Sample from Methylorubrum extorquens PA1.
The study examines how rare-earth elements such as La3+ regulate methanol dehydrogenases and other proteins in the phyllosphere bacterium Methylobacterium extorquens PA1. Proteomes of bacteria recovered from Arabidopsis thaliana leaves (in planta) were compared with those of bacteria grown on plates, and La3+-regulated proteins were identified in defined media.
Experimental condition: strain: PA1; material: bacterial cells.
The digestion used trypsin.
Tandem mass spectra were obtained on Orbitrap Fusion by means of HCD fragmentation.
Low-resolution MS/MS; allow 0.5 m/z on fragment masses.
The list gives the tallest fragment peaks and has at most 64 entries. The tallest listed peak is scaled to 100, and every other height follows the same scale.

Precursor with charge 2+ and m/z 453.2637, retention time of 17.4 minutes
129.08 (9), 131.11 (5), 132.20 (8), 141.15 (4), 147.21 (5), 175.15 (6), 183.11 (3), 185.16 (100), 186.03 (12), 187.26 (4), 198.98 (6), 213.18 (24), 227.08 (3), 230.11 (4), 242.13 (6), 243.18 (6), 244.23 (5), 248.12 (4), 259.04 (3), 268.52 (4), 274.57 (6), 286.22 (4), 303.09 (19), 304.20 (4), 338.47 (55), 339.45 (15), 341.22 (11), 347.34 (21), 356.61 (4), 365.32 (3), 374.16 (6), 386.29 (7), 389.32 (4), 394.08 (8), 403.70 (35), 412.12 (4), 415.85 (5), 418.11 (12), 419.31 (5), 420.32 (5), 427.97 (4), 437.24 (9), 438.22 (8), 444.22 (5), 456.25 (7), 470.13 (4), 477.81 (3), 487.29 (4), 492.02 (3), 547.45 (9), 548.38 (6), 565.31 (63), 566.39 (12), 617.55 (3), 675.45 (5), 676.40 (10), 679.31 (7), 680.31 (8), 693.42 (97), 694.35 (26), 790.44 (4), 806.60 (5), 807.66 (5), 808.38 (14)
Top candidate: VIQFDRK
Conf.: confident, 99%
Modified residues: none; Theoretical neutral mass: 904.5131 Da; Precursor error: -0.2 ppm; Share of listed intensity explained: 59%; Backbone bonds with an ion: 6 of 6
Matched peaks: 129.08 is y1-18, 147.21 is y1, 185.16 is a2, 213.18 is b2, 286.22 is y2-17, 303.09 is y2, 341.22 is b3, 347.34 is y5^2+, 403.70 is y6^2+, 418.11 is y3, 565.31 is y4, 566.39 is y4 iso1, 675.45 is y5-18, 676.40 is y5-17, 693.42 is y5, 694.35 is y5 iso1